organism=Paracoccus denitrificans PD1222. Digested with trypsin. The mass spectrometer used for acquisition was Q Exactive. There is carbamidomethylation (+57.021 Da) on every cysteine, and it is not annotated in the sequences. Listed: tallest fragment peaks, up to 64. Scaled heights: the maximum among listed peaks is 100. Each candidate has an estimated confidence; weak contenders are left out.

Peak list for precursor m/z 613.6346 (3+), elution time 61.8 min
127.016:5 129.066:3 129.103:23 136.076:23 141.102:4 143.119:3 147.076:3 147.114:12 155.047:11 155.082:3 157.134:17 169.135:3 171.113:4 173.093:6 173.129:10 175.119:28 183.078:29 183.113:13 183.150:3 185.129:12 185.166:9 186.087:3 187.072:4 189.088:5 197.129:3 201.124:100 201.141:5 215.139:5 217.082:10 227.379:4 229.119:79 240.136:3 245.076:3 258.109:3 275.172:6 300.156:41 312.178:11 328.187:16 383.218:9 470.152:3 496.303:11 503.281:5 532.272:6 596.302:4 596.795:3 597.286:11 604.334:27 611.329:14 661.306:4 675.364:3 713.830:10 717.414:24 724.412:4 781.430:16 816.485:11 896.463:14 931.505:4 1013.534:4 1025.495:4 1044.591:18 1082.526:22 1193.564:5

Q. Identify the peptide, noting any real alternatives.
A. DLALSEQGEDGLDLAHR
How sure: very high, 99%
Alternatives: nothing close

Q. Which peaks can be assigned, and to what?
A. 143.12 (GL-CO internal); 157.13 (LA-CO internal); 171.11 (GL internal); 175.12 (y1); 185.13 (LA internal); 186.09 (QG internal); 187.07 (GE internal); 189.09 (SE-CO internal); 201.12 (a2); 217.08 (SE internal); 229.12 (b2); 240.14 (y4-NH3 2+); 245.08 (ED internal); 258.11 (EQ internal); 300.16 (b3); 312.18 (y2); 383.22 (y3); 496.30 (y4); 596.80 (y11-H2O 2+); 597.29 (y11-NH3 2+); 611.33 (y5); 661.31 (y12-H2O 2+); 713.83 (y13 2+); 724.41 (y6); 781.43 (y7); 896.46 (y8); 1025.50 (y9); 1082.53 (y10); 1193.56 (y11-NH3)

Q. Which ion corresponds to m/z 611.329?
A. The identity of the m/z 611.329 peak is y5: the last 5 residues (DLAHR), charge 1+.

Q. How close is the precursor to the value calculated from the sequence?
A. The calculated value is m/z 613.6341, and the resulting error is +0.7 ppm.

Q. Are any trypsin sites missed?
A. Zero.

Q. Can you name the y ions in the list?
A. y1, y2, y3, y4, y5, y6, y7, y8, y9, y10 and y13.